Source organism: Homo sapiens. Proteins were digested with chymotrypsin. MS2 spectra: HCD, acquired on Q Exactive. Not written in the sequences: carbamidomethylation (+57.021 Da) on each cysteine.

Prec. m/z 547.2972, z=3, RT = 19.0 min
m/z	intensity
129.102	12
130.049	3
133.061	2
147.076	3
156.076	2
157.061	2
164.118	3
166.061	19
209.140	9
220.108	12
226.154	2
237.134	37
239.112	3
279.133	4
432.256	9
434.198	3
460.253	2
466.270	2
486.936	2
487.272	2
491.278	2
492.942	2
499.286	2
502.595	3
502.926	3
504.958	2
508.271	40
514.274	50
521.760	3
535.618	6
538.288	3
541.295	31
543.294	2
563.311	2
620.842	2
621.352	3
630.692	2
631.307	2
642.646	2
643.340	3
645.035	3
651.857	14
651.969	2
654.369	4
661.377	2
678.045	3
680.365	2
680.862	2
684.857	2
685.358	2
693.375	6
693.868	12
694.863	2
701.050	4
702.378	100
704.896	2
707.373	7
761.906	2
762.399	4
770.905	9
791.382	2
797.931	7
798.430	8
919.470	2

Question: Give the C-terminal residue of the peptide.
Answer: Y (tyrosine).

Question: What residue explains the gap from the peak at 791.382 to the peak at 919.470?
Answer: Observed difference: 128.088. Matching residue: lysine (K). Residue mass: 128.095.

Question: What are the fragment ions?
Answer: 279.13 y(2) +PY; 791.38 y(6); 919.47 y(7) +K; 538.29 y(8)++ +R; 651.86 y(10)++ +NL; 702.38 y(11)++ +T; 770.91 y(12)++ +H; 514.27 y(12)+++; 237.13 b(2) +VH; 643.34 y(10)-NH3++; 693.38 y(11)-H2O++; 693.87 y(11)-NH3++; 761.91 y(12)-H2O++; 762.40 y(12)-NH3++; 209.14 a(2); 541.30 precursor-H2O+++; 239.11 HT internal

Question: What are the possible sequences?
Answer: VHTNLRKNNRQPY (99%)